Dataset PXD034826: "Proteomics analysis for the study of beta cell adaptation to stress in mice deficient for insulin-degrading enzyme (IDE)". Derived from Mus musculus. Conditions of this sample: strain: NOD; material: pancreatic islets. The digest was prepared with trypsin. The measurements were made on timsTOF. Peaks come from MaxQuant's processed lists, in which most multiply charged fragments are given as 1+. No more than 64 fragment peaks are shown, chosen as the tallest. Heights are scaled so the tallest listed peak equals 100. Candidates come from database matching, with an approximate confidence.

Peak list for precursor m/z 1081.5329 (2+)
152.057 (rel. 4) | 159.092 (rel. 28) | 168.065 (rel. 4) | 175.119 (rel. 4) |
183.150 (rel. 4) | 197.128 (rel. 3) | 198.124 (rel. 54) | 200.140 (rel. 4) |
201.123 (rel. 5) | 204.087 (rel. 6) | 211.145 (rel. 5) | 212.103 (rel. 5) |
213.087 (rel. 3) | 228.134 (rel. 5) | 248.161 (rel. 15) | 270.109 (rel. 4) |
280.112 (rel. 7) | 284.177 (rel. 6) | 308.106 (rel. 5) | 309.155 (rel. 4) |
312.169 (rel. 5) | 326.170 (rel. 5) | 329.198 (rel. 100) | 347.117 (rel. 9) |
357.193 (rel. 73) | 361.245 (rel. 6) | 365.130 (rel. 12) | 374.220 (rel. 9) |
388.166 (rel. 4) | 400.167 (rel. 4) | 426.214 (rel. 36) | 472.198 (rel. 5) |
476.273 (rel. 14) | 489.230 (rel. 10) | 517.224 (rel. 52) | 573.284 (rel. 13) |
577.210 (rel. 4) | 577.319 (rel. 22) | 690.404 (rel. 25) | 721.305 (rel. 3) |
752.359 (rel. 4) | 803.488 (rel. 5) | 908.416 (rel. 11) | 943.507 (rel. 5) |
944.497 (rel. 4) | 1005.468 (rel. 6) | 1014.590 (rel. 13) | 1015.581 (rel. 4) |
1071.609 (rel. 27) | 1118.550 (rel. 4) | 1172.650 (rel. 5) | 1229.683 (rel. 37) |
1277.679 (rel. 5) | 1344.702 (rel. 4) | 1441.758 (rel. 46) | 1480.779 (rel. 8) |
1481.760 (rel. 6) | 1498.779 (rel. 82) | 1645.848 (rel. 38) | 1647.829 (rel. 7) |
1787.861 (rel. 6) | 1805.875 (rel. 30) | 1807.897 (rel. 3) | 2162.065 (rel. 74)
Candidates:
* [Carbamidomethyl]-IWC[Carbamidomethyl]FGPDGTGPNILTDITK, moderate, 70%
Fragment annotation:
ion	m/z
y2+	248.16
y3+	361.25
y4+	476.27
y5+	577.32
y6+	690.40
y7+	803.49
y9+	1014.59
y10+	1071.61
y11+	1172.65
y12+	1229.68
y13+	1344.70
y14+	1441.76
y15+	1498.78
y16+	1645.85
y17+	1805.88
b2+	357.19
b3+	517.22
y15-H2O+	1480.78
y15-NH3+	1481.76
y17-H2O+	1787.86
a2+	329.20
a3+	489.23
parent+	2162.07
NI-CO internal	200.14
PN internal	212.10
PD internal	213.09
NI internal	228.13
GPD internal	270.11
C[Carbamidomethyl]F-CO internal	280.11
C[Carbamidomethyl]F internal	308.11
WC[Carbamidomethyl] internal	347.12
C[Carbamidomethyl]FG internal	365.13
imm(W)	159.09